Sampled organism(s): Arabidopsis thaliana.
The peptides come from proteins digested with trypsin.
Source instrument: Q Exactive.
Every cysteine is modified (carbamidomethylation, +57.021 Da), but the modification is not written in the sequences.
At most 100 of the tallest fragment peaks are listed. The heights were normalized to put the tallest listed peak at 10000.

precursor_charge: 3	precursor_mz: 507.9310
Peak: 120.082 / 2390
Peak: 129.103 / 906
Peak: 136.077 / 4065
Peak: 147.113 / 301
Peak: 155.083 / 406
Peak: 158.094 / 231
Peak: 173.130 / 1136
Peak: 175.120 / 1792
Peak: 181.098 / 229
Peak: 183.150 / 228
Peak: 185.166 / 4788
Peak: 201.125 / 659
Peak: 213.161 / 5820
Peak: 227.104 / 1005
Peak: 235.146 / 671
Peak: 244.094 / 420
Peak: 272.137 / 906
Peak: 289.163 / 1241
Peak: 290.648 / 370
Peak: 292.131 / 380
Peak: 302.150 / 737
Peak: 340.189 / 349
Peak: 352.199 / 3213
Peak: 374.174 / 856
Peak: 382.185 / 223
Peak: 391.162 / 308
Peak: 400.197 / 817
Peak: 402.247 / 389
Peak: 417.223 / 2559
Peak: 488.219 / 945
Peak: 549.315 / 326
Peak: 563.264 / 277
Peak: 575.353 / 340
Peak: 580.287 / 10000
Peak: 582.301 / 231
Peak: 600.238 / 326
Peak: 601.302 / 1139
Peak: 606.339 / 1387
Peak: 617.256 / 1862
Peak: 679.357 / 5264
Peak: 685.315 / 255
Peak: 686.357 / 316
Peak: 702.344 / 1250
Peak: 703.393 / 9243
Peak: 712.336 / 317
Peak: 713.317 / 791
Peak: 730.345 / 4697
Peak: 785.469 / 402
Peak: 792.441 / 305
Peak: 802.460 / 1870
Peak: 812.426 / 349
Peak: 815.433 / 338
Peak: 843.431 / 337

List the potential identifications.
IPEFNELVYQNR
Estimated probability: 0.99

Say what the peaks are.
175.120 is y1 +R, 289.163 is y2 +N, 417.223 is y3 +Q, 580.287 is y4 +Y, 290.648 is y4^2+, 679.357 is y5 +V, 792.441 is y6 +L, 340.189 is b3 +IPE, 601.302 is b5 +FN, 730.345 is b6 +E, 843.431 is b7 +L, 158.094 is y1-NH3, 272.137 is y2-NH3, 400.197 is y3-NH3, 563.264 is y4-NH3, 712.336 is b6-H2O, 713.317 is b6-NH3, 183.150 is a2, 815.433 is a7, 185.166 is int. LV-CO, 213.161 is int. LV, 227.104 is int. PE, 244.094 is int. NE, 292.131 is int. YQ, 374.174 is int. PEF, 391.162 is int. EFN, 488.219 is int. PEFN, 617.256 is int. PEFNE, 120.082 is F immonium, 136.077 is Y immonium

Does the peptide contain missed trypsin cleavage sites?
None.

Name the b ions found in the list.
b3, b5, b6 and b7.